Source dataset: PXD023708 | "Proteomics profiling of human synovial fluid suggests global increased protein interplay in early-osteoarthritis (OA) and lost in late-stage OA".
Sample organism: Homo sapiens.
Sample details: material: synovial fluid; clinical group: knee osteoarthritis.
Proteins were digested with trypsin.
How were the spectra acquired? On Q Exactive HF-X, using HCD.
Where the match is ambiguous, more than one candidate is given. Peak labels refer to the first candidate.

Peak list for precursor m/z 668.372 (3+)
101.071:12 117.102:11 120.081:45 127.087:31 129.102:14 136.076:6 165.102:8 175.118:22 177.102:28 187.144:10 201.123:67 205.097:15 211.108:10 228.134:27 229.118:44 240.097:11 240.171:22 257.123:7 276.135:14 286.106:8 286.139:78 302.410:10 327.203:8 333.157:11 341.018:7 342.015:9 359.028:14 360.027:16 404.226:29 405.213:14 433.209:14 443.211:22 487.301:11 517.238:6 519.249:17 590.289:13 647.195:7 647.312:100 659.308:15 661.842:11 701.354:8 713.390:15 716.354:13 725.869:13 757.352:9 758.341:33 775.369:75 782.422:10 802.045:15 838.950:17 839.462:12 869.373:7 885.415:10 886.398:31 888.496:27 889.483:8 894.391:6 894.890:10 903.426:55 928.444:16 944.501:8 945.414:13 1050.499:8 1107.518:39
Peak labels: {"Q immonium": 101.071, "y1": 175.118, "b2-NH3": 211.108, "b2": 228.134, "b3": 327.203, "y4": 487.301, "y11^2": 661.842, "y6": 713.390, "y13^2": 725.869, "y14^2": 782.422, "y15^2": 838.950, "y16^2": 888.496}
What it could be: {"VQVLLGAH[Carbamidomethyl]SLSQPEPSKR": 0.35}